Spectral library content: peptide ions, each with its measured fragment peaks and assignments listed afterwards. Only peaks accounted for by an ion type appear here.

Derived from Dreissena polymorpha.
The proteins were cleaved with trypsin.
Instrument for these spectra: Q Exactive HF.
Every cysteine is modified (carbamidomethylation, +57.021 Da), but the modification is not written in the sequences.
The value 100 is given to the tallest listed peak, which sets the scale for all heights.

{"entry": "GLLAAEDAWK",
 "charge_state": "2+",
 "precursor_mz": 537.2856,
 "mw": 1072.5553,
 "mz": [84.045, 84.081, 86.097, 102.056, 115.087, 129.103, 130.086, 143.080, 143.118, 147.113, 157.133, 159.092, 171.113, 185.129, 201.087, 258.125, 284.198, 298.104, 315.183, 316.113, 333.192, 373.151, 387.151, 404.229, 519.251, 648.299, 719.337, 790.374, 903.459],
 "intensity": [1, 7, 100, 3, 2, 10, 3, 1, 44, 8, 11, 12, 22, 9, 3, 2, 12, 1, 1, 8, 15, 2, 9, 9, 6, 6, 21, 27, 7],
 "ion": ["immonium E-18", "immonium K-17", "immonium L/I", "immonium E", "int. AA-28", "y1-18", "y1-17", "int. AA", "a2", "y1", "int. LA-28", "immonium W", "b2", "int. LA", "int. AE", "int. AW", "b3", "int. AED-18", "y2-18", "int. AED", "y2", "int. DAW", "int. AAED", "y3", "y4", "y5", "y6", "y7", "y8"]}
Conf.: 0.99

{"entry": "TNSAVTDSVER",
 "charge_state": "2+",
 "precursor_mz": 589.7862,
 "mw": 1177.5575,
 "mz": [84.045, 87.056, 175.119, 183.113, 188.103, 198.086, 199.072, 201.122, 216.098, 240.134, 258.145, 285.119, 286.103, 287.137, 303.129, 356.156, 357.142, 374.167, 490.262, 605.285, 706.336, 805.406, 876.439, 945.463, 963.476],
 "intensity": [4, 3, 35, 3, 6, 5, 21, 6, 71, 3, 4, 38, 11, 4, 24, 20, 12, 6, 70, 20, 100, 68, 39, 6, 71],
 "ion": ["immonium E-18", "immonium N", "y1", "int. VT-18", "a2", "b2-18", "b2-17", "int. VT", "b2", "int. SAV-18", "int. SAV", "b3-18", "b3-17", "y2-17", "b3", "b4-18", "b4-17", "b4", "y4", "y5", "y6", "y7", "y8", "y9-18", "y9"]}
Conf.: 0.99

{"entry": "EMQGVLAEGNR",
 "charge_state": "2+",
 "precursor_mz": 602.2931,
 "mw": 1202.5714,
 "mz": [84.045, 86.097, 101.071, 102.055, 104.053, 112.087, 158.093, 175.119, 186.087, 233.095, 243.079, 260.106, 261.090, 270.181, 285.156, 317.127, 371.138, 389.150, 428.160, 446.172, 458.200, 463.246, 475.227, 527.227, 529.237, 546.262, 642.316, 659.347, 758.414, 798.412, 815.436, 925.485, 926.466, 943.494],
 "intensity": [21, 13, 44, 4, 6, 2, 6, 37, 9, 32, 21, 10, 5, 5, 10, 2, 39, 2, 40, 2, 9, 22, 24, 6, 3, 62, 5, 100, 17, 2, 82, 2, 15, 23],
 "ion": ["immonium E-18", "immonium L/I", "immonium Q", "a1", "immonium M", "immonium R-17", "y1-17", "y1", "int. QG", "a2", "b2-18", "int. MQ", "b2", "int. GVL", "int. QGV", "int. MQG", "b3-18", "b3", "b4-18", "b4", "y4-17", "y9-18(2+)", "y4", "b5-18", "y5-17", "y5", "y6-17", "y6", "y7", "y8-17", "y8", "y9-18", "y9-17", "y9"]}
Conf.: 0.99

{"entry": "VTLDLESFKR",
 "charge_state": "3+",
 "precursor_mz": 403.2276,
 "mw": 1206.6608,
 "mz": [84.081, 86.097, 102.056, 120.081, 173.128, 175.119, 187.144, 201.123, 215.139, 229.119, 537.313, 666.357, 779.443, 894.468],
 "intensity": [11, 100, 5, 21, 23, 26, 49, 31, 12, 6, 23, 23, 23, 27],
 "ion": ["immonium K-17", "immonium L/I", "immonium E", "immonium F", "a2", "y1", "int. TL-28", "b2", "int. TL", "int. LD", "y4", "y5", "y6", "y7"]}
Conf.: 0.99

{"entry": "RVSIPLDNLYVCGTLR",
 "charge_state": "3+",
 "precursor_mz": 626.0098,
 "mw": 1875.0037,
 "mz": [136.076, 159.113, 169.097, 175.119, 183.150, 187.108, 211.144, 230.077, 277.179, 288.202, 303.655, 319.108, 326.172, 343.161, 343.210, 428.300, 440.213, 446.272, 456.294, 504.797, 553.299, 588.287, 589.278, 606.302, 638.438, 666.432, 705.371, 781.458, 868.435, 877.491, 878.469, 895.501, 980.592, 1008.586, 1143.653, 1171.646, 1210.600],
 "intensity": [65, 5, 5, 34, 22, 8, 10, 10, 10, 5, 6, 7, 21, 6, 4, 21, 13, 26, 66, 16, 8, 5, 9, 76, 6, 24, 88, 67, 100, 4, 7, 85, 22, 28, 6, 8, 5],
 "ion": ["immonium Y", "int. VS-28", "int. VS-18", "y1", "int. IP-28", "int. VS", "int. IP", "int. DN", "b5(2+)", "y2", "y5(2+)", "int. CGT", "int. PLD", "int. LDN", "b3", "a4", "int. PLDN", "y4", "b4", "b9(2+)", "int. PLDNL", "y5-18", "y5-17", "y5", "a6", "b6", "y6", "b7", "y7", "b8-18", "b8-17", "b8", "a9", "b9", "a10", "b10", "y10"]}
Conf.: 0.99